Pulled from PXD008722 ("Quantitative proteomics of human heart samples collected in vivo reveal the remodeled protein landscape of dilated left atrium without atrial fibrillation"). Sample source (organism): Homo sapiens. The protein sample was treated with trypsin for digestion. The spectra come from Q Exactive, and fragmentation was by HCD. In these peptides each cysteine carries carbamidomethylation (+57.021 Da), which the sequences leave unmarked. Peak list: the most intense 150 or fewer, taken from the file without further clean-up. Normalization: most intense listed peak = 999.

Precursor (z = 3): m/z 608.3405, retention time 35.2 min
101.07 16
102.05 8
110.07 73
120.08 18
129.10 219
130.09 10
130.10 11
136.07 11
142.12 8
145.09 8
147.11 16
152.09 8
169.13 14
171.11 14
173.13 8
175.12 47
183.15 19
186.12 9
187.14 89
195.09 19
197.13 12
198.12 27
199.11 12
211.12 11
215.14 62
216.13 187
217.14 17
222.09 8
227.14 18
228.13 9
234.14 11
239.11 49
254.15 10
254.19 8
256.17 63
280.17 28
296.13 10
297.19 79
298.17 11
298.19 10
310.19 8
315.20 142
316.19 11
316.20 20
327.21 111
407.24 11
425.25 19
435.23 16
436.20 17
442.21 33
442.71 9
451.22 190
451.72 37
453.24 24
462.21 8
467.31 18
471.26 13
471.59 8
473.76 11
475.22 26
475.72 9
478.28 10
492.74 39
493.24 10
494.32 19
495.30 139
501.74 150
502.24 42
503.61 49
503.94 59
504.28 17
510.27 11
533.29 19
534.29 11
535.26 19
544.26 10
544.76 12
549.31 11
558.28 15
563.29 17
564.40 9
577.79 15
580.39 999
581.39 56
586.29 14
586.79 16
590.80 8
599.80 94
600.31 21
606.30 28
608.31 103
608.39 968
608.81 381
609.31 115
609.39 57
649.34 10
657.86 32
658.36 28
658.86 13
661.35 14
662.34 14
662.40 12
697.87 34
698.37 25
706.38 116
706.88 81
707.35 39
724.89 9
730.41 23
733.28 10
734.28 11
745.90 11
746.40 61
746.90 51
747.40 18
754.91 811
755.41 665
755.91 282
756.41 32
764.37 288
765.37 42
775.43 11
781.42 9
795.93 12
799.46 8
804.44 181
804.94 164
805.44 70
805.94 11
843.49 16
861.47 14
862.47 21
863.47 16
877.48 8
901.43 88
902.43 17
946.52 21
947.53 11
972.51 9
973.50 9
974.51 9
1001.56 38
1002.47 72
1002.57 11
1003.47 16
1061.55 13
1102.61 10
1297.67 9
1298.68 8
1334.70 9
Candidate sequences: {"SKVPPPRDFHINLFR": 0.99}
PTMs: none
Formula: C85H131N25O20
Calculated monoisotopic mass: 1822.0002 Da
Error: -0.3 ppm
Explained intensity: 39%
From protein: Complement C2 (C2, P06681)
Protein positions: 720-734
Stretches of unproven order: S1-K2, P6-R7, N12-F14
Annotation: y12^2 at 754.91 | y12^2 13C at 755.41 | y12^2 13C2 at 755.91 | b2 at 216.13 | y13^2 at 804.44 | y13^2 13C at 804.94 | b3 at 315.20 | y11^2 at 706.38 | y11^2 13C at 706.88 | b3-H2O at 297.19 | imm H at 110.07 | y13^2 13C2 at 805.44 | y12-NH3^2 at 746.40 | y12^3 13C at 503.94 | y12-NH3^2 13C at 746.90 | y12^3 at 503.61 | y1 at 175.12 | y11-NH3^2 at 697.87 | y12^2 13C3 at 756.41 | y10^2 at 657.86 | y10^2 13C at 658.36 | b2-H2O at 198.12 | y11-NH3^2 13C at 698.37 | y7 at 946.52 | b3 13C at 316.20 | y12-NH3^2 13C2 at 747.40 | imm F at 120.08 | int(PPPRD) at 563.29 | y12^3 13C2 at 504.28 | b2 13C at 217.14 | y8 at 1061.55 | y10^2 13C2 at 658.86 | b2-NH3 at 199.11 | y5 at 662.40 | y13-NH3^2 at 795.93 | y13^2 13C3 at 805.94 | y12-H2O^2 at 745.90 | y7 13C at 947.53 | y7^2 at 473.76 | b3-NH3 at 298.17 | y4 at 549.31 | int(HINL) at 478.28 | b3-H2O 13C at 298.19 | y10-NH3^2 at 649.34 | y10-NH3 at 1297.67 | b8 at 877.48 | y10-NH3 13C at 1298.68 | y6 at 799.46